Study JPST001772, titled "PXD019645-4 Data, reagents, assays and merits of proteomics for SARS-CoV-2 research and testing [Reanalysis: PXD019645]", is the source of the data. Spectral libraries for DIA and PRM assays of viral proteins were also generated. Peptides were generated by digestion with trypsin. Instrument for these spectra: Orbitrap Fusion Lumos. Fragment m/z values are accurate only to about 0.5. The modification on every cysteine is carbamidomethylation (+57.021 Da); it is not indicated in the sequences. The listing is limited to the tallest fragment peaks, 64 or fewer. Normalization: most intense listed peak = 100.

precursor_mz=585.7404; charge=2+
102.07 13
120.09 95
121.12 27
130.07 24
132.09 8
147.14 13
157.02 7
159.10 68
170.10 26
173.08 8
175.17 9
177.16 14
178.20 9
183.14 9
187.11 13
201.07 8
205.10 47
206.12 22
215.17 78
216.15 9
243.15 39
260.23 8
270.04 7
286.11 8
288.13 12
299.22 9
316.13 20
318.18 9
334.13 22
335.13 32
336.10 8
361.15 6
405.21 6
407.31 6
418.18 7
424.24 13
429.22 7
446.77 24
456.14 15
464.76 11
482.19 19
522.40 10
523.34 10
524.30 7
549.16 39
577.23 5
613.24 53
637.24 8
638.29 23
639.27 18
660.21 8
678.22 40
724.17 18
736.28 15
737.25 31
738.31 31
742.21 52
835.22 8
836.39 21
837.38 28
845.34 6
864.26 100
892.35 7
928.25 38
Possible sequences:
1) LEWEMM[Oxidation]CR: 95%
Formula: C48H75N13O15S3
Calculated monoisotopic mass: 1169.4668 Da
Precursor error: -0.4 ppm
Intensity explained: 32%
Cleavages seen: 6 of 7
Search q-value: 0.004
Observed mass: 1169.466 Da
Residues the ladder does not order: L1-E2
Matched peaks:
157.02	y1-H2O
159.10	immonium W
175.17	y1
215.17	a2
243.15	b2
318.18	y2-NH3
335.13	y2
429.22	b3
464.76	y6 2+
482.19	y3
613.24	y4
742.21	y5
836.39	b6
928.25	y6